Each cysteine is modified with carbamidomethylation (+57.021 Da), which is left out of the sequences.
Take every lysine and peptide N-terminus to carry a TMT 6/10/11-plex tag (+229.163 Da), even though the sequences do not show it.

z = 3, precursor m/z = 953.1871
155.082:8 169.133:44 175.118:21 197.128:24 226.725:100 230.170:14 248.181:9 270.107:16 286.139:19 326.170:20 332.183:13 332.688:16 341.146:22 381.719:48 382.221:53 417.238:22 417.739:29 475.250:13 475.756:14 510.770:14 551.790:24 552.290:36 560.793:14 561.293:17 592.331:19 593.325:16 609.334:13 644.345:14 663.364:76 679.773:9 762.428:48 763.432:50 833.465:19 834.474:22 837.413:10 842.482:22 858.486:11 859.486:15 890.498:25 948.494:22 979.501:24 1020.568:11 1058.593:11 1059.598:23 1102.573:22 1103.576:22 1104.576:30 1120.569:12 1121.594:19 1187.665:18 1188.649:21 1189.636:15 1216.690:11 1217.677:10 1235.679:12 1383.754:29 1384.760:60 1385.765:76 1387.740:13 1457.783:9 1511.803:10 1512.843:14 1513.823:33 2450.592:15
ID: GASFAVADATLLGAPVESLTLNQQVR [confident]
Calculated monoisotopic mass: 2856.5548 Da | Mass error: -5.4 ppm | Share of listed intensity explained: 34% | Bonds covered: 13 of 25 | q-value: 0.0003 | Measured neutral mass: 2856.539 Da
Peak assignments: [(175.118, "y1"), (230.170, "whole tag"), (286.139, "int(VAD)"), (326.170, "int(PVE)"), (592.331, "b4"), (644.345, "y5"), (663.364, "b5"), (762.428, "b6"), (833.465, "b7"), (858.486, "y7"), (948.494, "b8"), (1058.593, "y9"), (1102.573, "b10-18"), (1103.576, "b10-18+i"), (1120.569, "b10"), (1187.665, "y10"), (1188.649, "y10+i"), (1189.636, "y10+2i"), (1383.754, "y12"), (1385.765, "b13-18"), (1511.803, "y14")]

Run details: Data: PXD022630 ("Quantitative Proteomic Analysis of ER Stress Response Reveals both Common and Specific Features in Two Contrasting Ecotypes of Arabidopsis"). Source species: Arabidopsis thaliana. The sample: material: whole seedlings. Protein cleavage by trypsin. Peptides were fragmented with HCD and the spectra were recorded on Q Exactive.